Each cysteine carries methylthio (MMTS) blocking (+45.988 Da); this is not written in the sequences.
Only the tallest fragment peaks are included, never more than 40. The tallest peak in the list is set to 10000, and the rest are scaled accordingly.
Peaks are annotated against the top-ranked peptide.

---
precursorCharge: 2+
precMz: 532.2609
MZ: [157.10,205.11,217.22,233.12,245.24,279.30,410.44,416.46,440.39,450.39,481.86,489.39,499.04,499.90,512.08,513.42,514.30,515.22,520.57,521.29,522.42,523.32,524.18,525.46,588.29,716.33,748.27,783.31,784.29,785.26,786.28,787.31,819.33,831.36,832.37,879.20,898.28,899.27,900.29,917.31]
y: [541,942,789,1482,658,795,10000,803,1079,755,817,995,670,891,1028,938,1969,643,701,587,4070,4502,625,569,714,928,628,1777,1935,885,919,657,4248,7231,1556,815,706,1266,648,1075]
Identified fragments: y5 588.29 | y6 716.33 | y7 831.36 | y7^2+ 416.46 | y8^2+ 481.86 | b2 233.12 | b8 917.31 | b7-H2O 786.28 | b8-H2O 899.27 | a2 205.11 | parent-H2O^2+ 523.32 | y7 isotope 832.37
Candidates, best first:
  TMDQQEAIK (high)
Chemical formula: C43H74N12O17S
Precursor error: +5.3 ppm
Explained intensity: 35%
From protein: Uncharacterized protein (BEMITA_LOCUS2002, A0A9P0A1N4)
Location: 167-175
Species: Bemisia tabaci
Neutral mass: 1062.507 Da

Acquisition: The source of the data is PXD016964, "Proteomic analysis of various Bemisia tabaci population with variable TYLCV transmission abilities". The sample is from Bemisia tabaci. Recorded for this sample: material: whole adult insects; medium: cotton seedlings. Digested with trypsin. Data were collected on LTQ Orbitrap Velos. Expect fragment mass errors of up to 0.5 m/z.